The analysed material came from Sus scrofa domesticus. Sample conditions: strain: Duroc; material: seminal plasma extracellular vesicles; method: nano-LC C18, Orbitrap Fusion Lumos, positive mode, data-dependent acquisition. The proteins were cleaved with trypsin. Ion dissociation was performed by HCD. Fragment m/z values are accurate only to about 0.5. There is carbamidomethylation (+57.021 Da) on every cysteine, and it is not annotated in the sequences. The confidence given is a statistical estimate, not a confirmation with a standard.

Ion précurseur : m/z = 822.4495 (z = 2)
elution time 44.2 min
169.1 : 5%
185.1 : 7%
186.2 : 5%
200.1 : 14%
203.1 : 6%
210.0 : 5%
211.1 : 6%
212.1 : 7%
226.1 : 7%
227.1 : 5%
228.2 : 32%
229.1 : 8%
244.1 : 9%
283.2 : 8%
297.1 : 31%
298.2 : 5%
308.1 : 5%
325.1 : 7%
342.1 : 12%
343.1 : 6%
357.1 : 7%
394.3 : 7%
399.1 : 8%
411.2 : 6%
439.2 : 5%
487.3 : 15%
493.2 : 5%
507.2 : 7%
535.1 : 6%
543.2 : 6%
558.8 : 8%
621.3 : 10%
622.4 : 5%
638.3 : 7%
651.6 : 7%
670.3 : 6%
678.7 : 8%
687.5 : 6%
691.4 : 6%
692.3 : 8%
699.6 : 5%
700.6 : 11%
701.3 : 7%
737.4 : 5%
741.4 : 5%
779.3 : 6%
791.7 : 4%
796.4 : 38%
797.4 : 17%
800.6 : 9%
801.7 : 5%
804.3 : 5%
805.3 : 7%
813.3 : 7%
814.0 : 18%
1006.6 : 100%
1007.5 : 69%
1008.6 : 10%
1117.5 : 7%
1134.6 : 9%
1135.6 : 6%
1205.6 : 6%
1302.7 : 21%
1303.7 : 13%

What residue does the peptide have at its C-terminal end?
Arginine, symbol R.

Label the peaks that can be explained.
y9 1006.6
y9 13C 1007.5
y7 796.4
b2 228.2
y12 1302.7
y7 13C 797.4
y4 487.3
a2 200.1
y12 13C 1303.7
b3 342.1
b6-NH3 621.3
y10 1134.6
y10-H2O++ 558.8
y3-NH3 357.1
b6 638.3
y10-NH3 1117.5
b3-NH3 325.1
y10 13C 1135.6
y7-NH3 779.3
b2-NH3 211.1
a4 411.2
y11 1205.6
b5-NH3 493.2
b6-NH3 13C 622.4
b4 439.2
b2-H2O 210.0

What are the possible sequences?
NLNPAQPLPPDLQAR 99%